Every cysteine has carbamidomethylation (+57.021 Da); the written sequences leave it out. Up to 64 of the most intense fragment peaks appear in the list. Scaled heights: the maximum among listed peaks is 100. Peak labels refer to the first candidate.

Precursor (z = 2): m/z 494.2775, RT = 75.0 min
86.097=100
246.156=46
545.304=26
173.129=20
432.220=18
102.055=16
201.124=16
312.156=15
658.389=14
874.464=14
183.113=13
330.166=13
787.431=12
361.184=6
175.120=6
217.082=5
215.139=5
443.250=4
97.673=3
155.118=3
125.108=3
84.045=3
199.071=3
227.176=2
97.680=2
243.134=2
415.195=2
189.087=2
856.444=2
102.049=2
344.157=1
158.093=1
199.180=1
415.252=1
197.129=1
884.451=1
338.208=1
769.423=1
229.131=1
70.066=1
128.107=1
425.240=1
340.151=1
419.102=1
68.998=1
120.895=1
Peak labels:
86.10	L/I immonium
246.16	y2
545.30	y5
173.13	a2
432.22	y4
102.06	E immonium
201.12	b2
312.16	b3-H2O
658.39	y6
874.46	y8
183.11	b2-H2O
330.17	b3
787.43	y7
361.18	y3
175.12	y1
217.08	int(SE)
215.14	int(EL-CO)
443.25	b4
84.05	E-H2O immonium
199.07	int(SE-H2O)
227.18	int(LL)
243.13	int(EL)
415.20	y4-NH3
189.09	int(SE-CO)
344.16	y3-NH3
158.09	y1-NH3
199.18	int(LL-CO)
415.25	a4
769.42	y7-H2O
229.13	y2-NH3
425.24	b4-H2O
Sequences that fit:
- LSELLADAR (very high)
Modifications: none
Calculated mass: 986.5397 Da
Bond coverage: 8 of 8
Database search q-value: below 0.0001
Protein: Uncharacterized protein (LtaPh_2706400, A0A640KK59)
Protein positions: 783-791
Organism: Leishmania tarentolae
Measured neutral mass: 986.540 Da
Order taken from the database: none

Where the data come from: Species listed for the study: Leishmania tarentolae and Trypanosoma cruzi cruzi. Digestion: trypsin. Precursors were fragmented using HCD; instrument: Q Exactive.